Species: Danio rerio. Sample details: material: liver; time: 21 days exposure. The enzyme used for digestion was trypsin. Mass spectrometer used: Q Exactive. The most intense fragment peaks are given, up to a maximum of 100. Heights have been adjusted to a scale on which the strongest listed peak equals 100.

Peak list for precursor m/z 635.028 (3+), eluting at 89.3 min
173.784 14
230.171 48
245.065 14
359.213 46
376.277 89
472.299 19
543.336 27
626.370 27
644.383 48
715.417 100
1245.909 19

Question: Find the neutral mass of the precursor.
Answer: Mass (neutral) 1902.062 Da, computed as (m/z − 1.00728) × 3.

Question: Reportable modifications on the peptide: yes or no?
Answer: Yes. To be listed: a TMT 6/10/11-plex tag on the N-terminus and a TMT 6/10/11-plex tag on K13.

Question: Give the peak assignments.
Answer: 230.171 (cleaved tag), 359.213 (b1), 376.277 (y1), 472.299 (b2), 543.336 (b3), 626.370 (b4-H2O), 644.383 (b4), 715.417 (b5)

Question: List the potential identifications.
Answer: {"(tmt)-ELATAIEDVNELK(tmt)": "very high, 99%"}

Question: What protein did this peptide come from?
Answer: Uncharacterized protein si:ch211-14a17.10 isoform X1 (si:ch211-14a17.10, A0AC58HQF3), residues 560 to 572.

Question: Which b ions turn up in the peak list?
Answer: b1, b2, b3, b4 and b5.

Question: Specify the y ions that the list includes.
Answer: y1.

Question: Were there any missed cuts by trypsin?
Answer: Missed sites: 0.